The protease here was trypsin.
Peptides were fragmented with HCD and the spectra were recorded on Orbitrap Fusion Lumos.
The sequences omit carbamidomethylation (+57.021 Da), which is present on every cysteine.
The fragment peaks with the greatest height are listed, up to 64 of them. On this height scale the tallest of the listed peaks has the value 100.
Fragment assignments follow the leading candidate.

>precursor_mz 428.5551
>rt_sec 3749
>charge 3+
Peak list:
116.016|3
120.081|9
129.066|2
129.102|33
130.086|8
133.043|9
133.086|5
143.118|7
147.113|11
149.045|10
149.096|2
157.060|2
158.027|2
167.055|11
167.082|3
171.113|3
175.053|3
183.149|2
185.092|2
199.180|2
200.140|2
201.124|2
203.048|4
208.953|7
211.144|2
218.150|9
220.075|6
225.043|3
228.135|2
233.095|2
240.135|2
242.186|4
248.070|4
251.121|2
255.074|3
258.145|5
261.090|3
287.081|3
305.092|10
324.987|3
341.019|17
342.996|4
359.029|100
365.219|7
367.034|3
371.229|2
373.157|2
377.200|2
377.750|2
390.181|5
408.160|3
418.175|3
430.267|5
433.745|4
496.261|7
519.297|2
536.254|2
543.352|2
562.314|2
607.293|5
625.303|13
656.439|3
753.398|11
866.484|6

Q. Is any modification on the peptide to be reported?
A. No reportable modification.

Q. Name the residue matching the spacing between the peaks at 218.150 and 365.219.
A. Difference 147.069, in line with phenylalanine (F) (residue mass 147.068).

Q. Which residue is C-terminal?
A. The residue is lysine (K).

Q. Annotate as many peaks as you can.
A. 147.11 (y1) | 218.15 (y2) | 365.22 (y3) | 496.26 (y4) | 625.30 (y5) | 753.40 (y6) | 377.20 (y6 2+) | 866.48 (y7) | 433.75 (y7 2+) | 562.31 (y10 2+) | 248.07 (b2) | 305.09 (b3) | 418.18 (b4) | 129.10 (y1-H2O) | 130.09 (y1-NH3) | 200.14 (y2-H2O) | 201.12 (y2-NH3) | 607.29 (y5-H2O) | 287.08 (b3-H2O) | 133.04 (a1) | 220.08 (a2) | 390.18 (a4) | 240.14 (int. SGI-H2O) | 258.15 (int. SGI) | 371.23 (int. LKE) | 408.16 (int. EMF) | 536.25 (int. KEMF) | 120.08 (F immonium)

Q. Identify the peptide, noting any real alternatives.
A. CSGILKEMFAK, confident, 99%

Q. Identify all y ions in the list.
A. y1, y2, y3, y4, y5, y6, y7 and y10.

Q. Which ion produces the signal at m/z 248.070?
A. m/z 248.070 represents b2, namely the first 2 residues (CS), charge 1+.

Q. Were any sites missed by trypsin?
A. Missed cleavage count: 1; located after K6.

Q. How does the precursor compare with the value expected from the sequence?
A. From the calculated m/z, 428.5544, an error of +1.6 ppm follows.